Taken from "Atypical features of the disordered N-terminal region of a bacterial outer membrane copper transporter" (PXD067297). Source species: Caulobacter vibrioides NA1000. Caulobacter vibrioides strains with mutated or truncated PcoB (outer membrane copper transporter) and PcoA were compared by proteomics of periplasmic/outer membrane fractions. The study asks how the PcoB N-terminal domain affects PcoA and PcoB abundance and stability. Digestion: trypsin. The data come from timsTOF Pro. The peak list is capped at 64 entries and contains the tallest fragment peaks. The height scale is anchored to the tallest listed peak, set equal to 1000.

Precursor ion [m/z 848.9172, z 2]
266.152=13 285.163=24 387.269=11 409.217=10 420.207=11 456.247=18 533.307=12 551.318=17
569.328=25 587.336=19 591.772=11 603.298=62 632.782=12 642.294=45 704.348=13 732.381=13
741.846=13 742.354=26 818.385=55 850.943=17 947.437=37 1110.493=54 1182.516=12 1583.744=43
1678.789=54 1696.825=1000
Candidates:
- LTSITAYENTHGFSR (99%)
Modifications: none | Chemical formula: C74H113N21O25 | Monoisotopic mass: 1695.8216 Da | Matched intensity: 83% | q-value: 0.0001 | From protein: TonB-dependent receptor (CCNA_02048, A0A0H3C9P0) | Residues: 318-332 | Organism: Caulobacter vibrioides | Observed mass: 1695.820 Da
Fragment annotation:
y3	409.217
b6-H2O	569.328
b6	587.336
y5	603.298
y11-H2O++	632.782
y6	704.348
b7-H2O	732.381
y13++	741.846
y7	818.385
y8	947.437
y9	1110.493
y14	1583.744
precursor	1696.825